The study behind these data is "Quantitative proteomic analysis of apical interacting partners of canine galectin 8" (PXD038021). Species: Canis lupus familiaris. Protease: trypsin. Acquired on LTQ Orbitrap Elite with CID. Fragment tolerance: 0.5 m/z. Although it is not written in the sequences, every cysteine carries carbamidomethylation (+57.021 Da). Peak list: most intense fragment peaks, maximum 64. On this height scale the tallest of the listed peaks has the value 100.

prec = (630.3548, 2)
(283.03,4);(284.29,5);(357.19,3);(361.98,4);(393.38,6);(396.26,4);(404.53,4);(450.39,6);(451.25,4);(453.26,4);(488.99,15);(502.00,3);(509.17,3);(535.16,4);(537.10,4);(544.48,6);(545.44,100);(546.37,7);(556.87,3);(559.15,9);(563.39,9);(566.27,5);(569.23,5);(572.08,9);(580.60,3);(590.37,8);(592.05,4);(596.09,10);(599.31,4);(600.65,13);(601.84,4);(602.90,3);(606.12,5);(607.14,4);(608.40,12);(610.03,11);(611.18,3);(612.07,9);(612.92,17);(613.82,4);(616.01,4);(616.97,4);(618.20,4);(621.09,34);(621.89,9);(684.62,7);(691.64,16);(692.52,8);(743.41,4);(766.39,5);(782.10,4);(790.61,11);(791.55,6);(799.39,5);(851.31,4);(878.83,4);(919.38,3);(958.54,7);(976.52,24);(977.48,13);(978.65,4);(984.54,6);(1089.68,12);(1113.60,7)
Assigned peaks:
- 545.44: y9^2
- 621.09: precursor-H2O^2
- 976.52: y8
- 691.64: y5
- 488.99: y8^2
- 977.48: y8 13C
- 1089.68: y9
- 790.61: y6
- 563.39: y4
- 692.52: y5 13C
- 1113.60: b10
- 958.54: y8-H2O
- 450.39: y3
- 791.55: y6 13C
- 284.29: b3
Putative peptide: AVLGEVKLCE(me)K
Confidence: more likely than not
Could also be: AVLGEVK(me)LCEK [less likely]
Too few site-determining ions to place the modification firmly.